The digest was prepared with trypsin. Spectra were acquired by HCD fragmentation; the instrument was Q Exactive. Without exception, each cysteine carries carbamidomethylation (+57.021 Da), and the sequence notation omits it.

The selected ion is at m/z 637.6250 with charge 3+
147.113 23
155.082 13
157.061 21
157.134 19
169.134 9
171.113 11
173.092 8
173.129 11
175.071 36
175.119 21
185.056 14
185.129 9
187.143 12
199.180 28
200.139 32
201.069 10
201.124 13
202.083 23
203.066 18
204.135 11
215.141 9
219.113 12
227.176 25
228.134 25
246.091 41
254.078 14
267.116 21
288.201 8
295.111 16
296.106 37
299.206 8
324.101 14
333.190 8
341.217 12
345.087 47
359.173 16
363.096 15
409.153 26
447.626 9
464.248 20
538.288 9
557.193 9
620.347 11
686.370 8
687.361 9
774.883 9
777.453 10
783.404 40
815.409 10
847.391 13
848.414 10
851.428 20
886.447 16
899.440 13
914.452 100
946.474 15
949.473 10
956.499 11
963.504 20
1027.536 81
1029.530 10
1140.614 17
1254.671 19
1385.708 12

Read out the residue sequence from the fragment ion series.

From precursor m/z 637.6250 and charge 3+, the neutral mass comes to 1909.853 Da.

y series, reading in from the C-terminus, initial value water plus a proton (19.018):
y1 147.113: +128.095 = K
y2 204.135: +57.022 = G
y4 464.248: +260.113 = maybe L/I + M(+15.99), or P + Y; order not shown
y5 620.347: +156.099 = R
y6 783.404: +163.057 = Y
y7 914.452: +131.048 = M
y8 1027.536: +113.084 = L/I
y9 1140.614: +113.078 = L/I
y10 1254.671: +114.057 = N
y11 1385.708: +131.037 = M
The whole peptide (MH+) lies 525.15 above the last y ion, matching residues left unassigned

b-ion ladder, read starting at the N-terminus, from a single proton (1.007):
b2 203.066: +202.059 = maybe A + M, or D + S; order not shown
b3 363.096: +160.030 = C(+57.02)

Joining the ladders at b 363.096 and y 1385.708: 163.06 = Y

These steps get as far as {202.059}CYMNLLMYR{260.113}GK, leaving the gaps open. L is written for L/I.

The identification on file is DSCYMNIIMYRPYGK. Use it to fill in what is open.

202.059 Da is DS, whose residues add up to 202.059.
260.113 Da is PY, whose residues add up to 260.116.
Its calculated mass is 1909.852 Da, and the precursor gives 1909.853.

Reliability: 0.99
Labelled peaks: 147.11 (y1); 175.07 (a2); 185.06 (b2-H2O); 203.07 (b2); 204.14 (y2); 341.22 (int(NII)); 345.09 (b3-H2O); 359.17 (int(MNI)); 363.10 (b3); 409.15 (int(YMN)); 464.25 (y4); 620.35 (y5); 774.88 (y12^2); 783.40 (y6); 914.45 (y7); 1027.54 (y8); 1140.61 (y9); 1254.67 (y10); 1385.71 (y11)